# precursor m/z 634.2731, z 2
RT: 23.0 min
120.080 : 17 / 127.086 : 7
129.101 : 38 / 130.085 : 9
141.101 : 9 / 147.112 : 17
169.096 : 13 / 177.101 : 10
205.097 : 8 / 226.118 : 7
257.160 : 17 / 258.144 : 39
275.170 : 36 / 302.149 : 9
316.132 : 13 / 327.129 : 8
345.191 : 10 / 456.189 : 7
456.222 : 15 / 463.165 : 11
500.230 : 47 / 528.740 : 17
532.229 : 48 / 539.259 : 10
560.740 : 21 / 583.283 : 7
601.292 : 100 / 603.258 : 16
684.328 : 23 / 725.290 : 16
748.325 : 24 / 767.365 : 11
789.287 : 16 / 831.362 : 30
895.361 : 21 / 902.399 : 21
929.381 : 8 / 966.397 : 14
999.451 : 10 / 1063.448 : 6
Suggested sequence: FGPAM(ox)M(ox)PGGDQK - secure, 99%
Modifications: oxidation on M5 and oxidation on M6
Explained intensity: 90%
From protein: 6-phosphogluconate dehydrogenase, decarboxylating (Fjoh_4799, A5FAH3)
Location: 137-148
Protein's organism: Flavobacterium johnsoniae
Observed mass: 1266.532 Da
Order taken from the database: P7-D10
Annotated peaks:
immonium F	120.080
y1-H2O	129.101
y1-NH3	130.085
int(PA-CO)	141.101
y1	147.112
int(PA)	169.096
a2	177.101
b2	205.097
int(GPA)	226.118
y2-H2O	257.160
y2-NH3	258.144
y2	275.170
b3	302.149
int(PAM(ox))	316.132
int(PGGD)	327.129
b5-CH4SO	456.222
int(PAM(ox)M(ox))	463.165
y10-CH4SO++	500.230
y11-CH4SO++	528.740
y10++	532.229
y11++	560.740
y6-H2O	583.283
y6	601.292
b6-CH4SO	603.258
y7-CH4SO	684.328
y7	748.325
y8-CH4SO	831.362
y8	895.361
y9-CH4SO	902.399
b10-CH4SO	929.381
y9	966.397
y10-CH4SO	999.451
y10	1063.448

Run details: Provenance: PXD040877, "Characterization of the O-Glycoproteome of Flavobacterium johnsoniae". Sample origin: Flavobacterium johnsoniae UW101. The sample: strain: UW101; extract: SDS-PAGE gel bands, trypsin digest. Proteins were digested with trypsin. The mass spectrometer used for acquisition was Orbitrap Fusion Lumos.